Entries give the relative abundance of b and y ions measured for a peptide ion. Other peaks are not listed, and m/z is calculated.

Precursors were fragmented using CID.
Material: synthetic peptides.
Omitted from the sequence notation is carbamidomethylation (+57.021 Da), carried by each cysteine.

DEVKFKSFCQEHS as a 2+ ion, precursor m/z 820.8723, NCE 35
```
[344.145 4] "b3"
[472.240 4] "b4"
[500.210 2] "y4"
[571.271 100] "b9++"
[585.256 4] "y9++"
[619.309 24] "b5"
[649.303 11] "y10++"
[660.241 7] "y5"
[698.838 33] "y11++"
[699.822 11] "b11++"
[747.404 9] "b6"
[763.359 15] "y12++"
[768.351 43] "b12++"
[807.309 11] "y6"
[894.341 17] "y7"
[981.504 4] "b8"
[1022.436 15] "y8"
[1141.535 2] "b9"
[1169.504 20] "y9"
[1269.593 2] "b10"
[1398.636 9] "b11"
```

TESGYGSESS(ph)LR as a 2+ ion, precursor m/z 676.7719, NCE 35
```
[231.098 27] "b2"
[288.203 35] "y2"
[318.130 11] "b3"
[375.151 5] "b4"
[379.658 2] "y6++"
[408.168 2] "y7++"
[455.201 12] "y3"
[489.700 8] "y8++"
[518.211 5] "y9++"
[538.214 20] "b5"
[542.233 20] "y4"
[561.727 79] "y10++"
[595.236 10] "b6"
[626.248 10] "y11++"
[758.308 25] "y6"
[811.310 17] "b8"
[815.329 100] "y7"
[898.342 6] "b9"
[978.393 23] "y8"
[1035.414 25] "y9"
[1122.446 68] "y10"
[1178.425 4] "b11"
```

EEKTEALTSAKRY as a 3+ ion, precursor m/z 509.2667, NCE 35
```
[312.677 29] "y5++"
[363.201 43] "y6++"
[419.743 29] "y7++"
[455.261 71] "y8++"
[466.277 100] "y3"
[519.783 29] "y9++"
[537.314 29] "y4"
[570.306 100] "y10++"
[624.346 71] "y5"
[634.354 29] "y11++"
[672.859 43] "b12++"
[725.394 43] "y6"
```

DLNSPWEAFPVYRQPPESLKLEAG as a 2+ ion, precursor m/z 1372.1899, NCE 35
```
[517.298 7] "y5"
[630.382 3] "y6"
[713.325 2] "b6"
[717.414 5] "y7"
[842.368 5] "b7"
[900.939 1] "b15++"
[913.405 9] "b8"
[915.991 2] "y16++"
[943.509 7] "y9"
[951.510 4] "y17++"
[1016.031 5] "y18++"
[1040.562 48] "y10"
[1057.503 2] "b18++"
[1060.473 15] "b9"
[1114.045 2] "b19++"
[1157.526 46] "b10"
[1168.621 8] "y11"
[1178.092 6] "b20++"
[1201.113 22] "y21++"
[1234.634 54] "b21++"
[1256.595 3] "b11"
[1258.134 9] "y22++"
[1299.155 75] "b22++"
[1314.677 85] "y23++"
[1324.722 17] "y12"
[1334.674 28] "b23++"
[1419.658 2] "b12"
[1487.785 19] "y13"
[1575.759 17] "b13"
[1586.854 4] "y14"
[1683.906 100] "y15"
[1703.818 55] "b14"
[1800.870 6] "b15"
[1830.975 26] "y16"
[1902.012 21] "y17"
```

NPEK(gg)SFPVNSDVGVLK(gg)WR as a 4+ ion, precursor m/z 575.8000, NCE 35
```
[175.119 1] "y1"
[212.103 3] "b2"
[302.172 3] "y3++"
[324.531 1] "y7+++"
[341.146 4] "b3"
[358.714 26] "y4++"
[361.198 33] "y2"
[391.884 8] "y9+++"
[408.248 3] "y5++"
[409.196 32] "b6++"
[429.898 3] "y10+++"
[436.759 7] "y6++"
[457.722 8] "b7++"
[462.921 1] "y11+++"
[486.293 19] "y7++"
[507.256 19] "b8++"
[543.806 4] "y8++"
[544.295 19] "y13+++"
[564.278 7] "b9++"
[583.283 4] "b4"
[587.322 3] "y9++"
[603.336 33] "y3"
[607.794 3] "b10++"
[644.344 73] "y10++"
[647.334 5] "b16+++"
[654.018 11] "y15+++"
[665.307 11] "b11++"
[670.315 7] "b5"
[693.878 19] "y11++"
[697.032 11] "y16+++"
[709.360 1] "b17+++"
[714.841 4] "b12++"
[716.420 26] "y4"
[729.383 14] "y17+++"
[742.404 85] "y12++"
[743.352 100] "b13++"
[792.886 18] "b14++"
[815.489 3] "y5"
[815.939 4] "y13++"
[817.384 25] "b6"
[849.428 5] "b15++"
[872.510 8] "y6"
[971.578 1] "y7"
[1013.505 1] "b8"
```

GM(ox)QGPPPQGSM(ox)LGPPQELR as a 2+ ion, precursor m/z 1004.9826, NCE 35
```
[288.203 2] "y2"
[390.144 2] "b4"
[417.246 5] "y3"
[545.304 1] "y4"
[584.250 2] "b6"
[642.357 6] "y5"
[681.302 2] "b7"
[713.361 6] "y13++"
[739.410 84] "y6"
[761.888 5] "y14++"
[796.431 63] "y7"
[809.361 8] "b8"
[810.414 100] "y15++"
[838.925 49] "y16++"
[866.383 4] "b9"
[902.954 22] "y17++"
[909.515 18] "y8"
[953.415 5] "b10"
[976.472 3] "y18++"
[1056.551 11] "y9"
[1100.450 3] "b11"
[1143.583 12] "y10"
[1200.604 27] "y11"
[1213.534 17] "b12"
[1270.555 27] "b13"
[1328.663 1] "y12"
[1367.608 3] "b14"
[1425.715 13] "y13"
[1522.768 12] "y14"
[1592.720 5] "b16"
[1619.821 8] "y15"
[1676.842 3] "y16"
[1721.762 3] "b17"
[1834.846 9] "b18"
```

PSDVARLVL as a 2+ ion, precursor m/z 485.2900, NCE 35
```
[185.092 8] "b2"
[231.170 3] "y2"
[300.119 12] "b3"
[313.666 7] "b6++"
[370.208 33] "b7++"
[399.187 9] "b4"
[419.743 100] "b8++"
[470.225 3] "b5"
[500.355 5] "y4"
[571.393 24] "y5"
[626.326 6] "b6"
[670.461 10] "y6"
[739.410 17] "b7"
[785.488 26] "y7"
[838.478 14] "b8"
[872.520 13] "y8"
```

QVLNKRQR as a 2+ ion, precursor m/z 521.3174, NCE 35
```
[175.119 100] "y1"
[228.134 67] "b2"
[303.178 67] "y2"
[407.754 67] "y6++"
[434.262 33] "b7++"
[457.288 67] "y7++"
[739.457 33] "b6"
[867.516 100] "b7"
```

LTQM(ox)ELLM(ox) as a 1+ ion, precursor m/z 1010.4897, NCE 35
```
[490.233 4] "b4"
[521.264 3] "y4"
[619.276 15] "b5"
[668.299 19] "y5"
[732.360 51] "b6"
[796.358 12] "y6"
[845.444 100] "b7"
[897.406 1] "y7"
```

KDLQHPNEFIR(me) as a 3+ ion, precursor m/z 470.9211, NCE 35
```
[189.135 6] "y1"
[243.140 1] "b4++"
[244.129 2] "b2"
[289.668 3] "y4++"
[302.219 4] "y2"
[311.669 3] "b5++"
[346.690 1] "y5++"
[357.213 4] "b3"
[360.195 1] "b6++"
[395.216 100] "y6++"
[417.217 5] "b7++"
[449.287 24] "y3"
[481.738 3] "b8++"
[485.272 2] "b4"
[527.775 3] "y8++"
[555.272 2] "b9++"
[578.330 12] "y4"
[584.317 27] "y9++"
[611.814 2] "b10++"
[622.331 31] "b5"
[641.831 57] "y10++"
[692.373 6] "y5"
[789.425 10] "y6"
[926.484 2] "y7"
```

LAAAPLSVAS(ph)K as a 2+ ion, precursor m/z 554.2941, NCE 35
```
[185.128 19] "b2"
[256.166 25] "b3"
[314.111 2] "y2"
[327.203 33] "b4"
[342.670 5] "y6++"
[385.148 2] "y3"
[391.196 12] "y7++"
[424.255 2] "b5"
[426.715 7] "y8++"
[462.234 8] "y9++"
[484.217 4] "y4"
[497.752 5] "y10++"
[537.340 8] "b6"
[571.249 7] "y5"
[624.372 2] "b7"
[684.333 8] "y6"
[723.440 3] "b8"
[781.386 100] "y7"
[794.477 2] "b9"
[852.423 17] "y8"
[923.460 47] "y9"
[961.475 2] "b10"
[994.497 3] "y10"
```

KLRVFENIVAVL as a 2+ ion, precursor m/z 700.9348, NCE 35
```
[497.356 2] "b4"
[500.801 5] "b8++"
[550.335 14] "b9++"
[585.853 59] "b10++"
[628.403 2] "y6"
[635.388 100] "b11++"
[636.887 3] "y11++"
[644.424 4] "b5"
[773.467 2] "b6"
[887.510 1] "b7"
[1000.594 4] "b8"
[1099.662 5] "b9"
[1170.699 4] "b10"
```

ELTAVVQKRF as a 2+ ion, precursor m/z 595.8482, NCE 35
```
[243.134 7] "b2"
[322.187 20] "y2"
[339.208 4] "y5++"
[344.182 8] "b3"
[388.742 11] "y6++"
[415.219 11] "b4"
[424.261 12] "y7++"
[435.258 3] "b8++"
[450.282 24] "y3"
[474.785 97] "y8++"
[513.309 88] "b9++"
[514.287 14] "b5"
[531.327 31] "y9++"
[578.341 95] "y4"
[613.356 4] "b6"
[677.409 100] "y5"
[741.414 1] "b7"
[776.478 45] "y6"
[847.515 32] "y7"
[869.509 1] "b8"
[948.562 27] "y8"
[1025.610 4] "b9"
```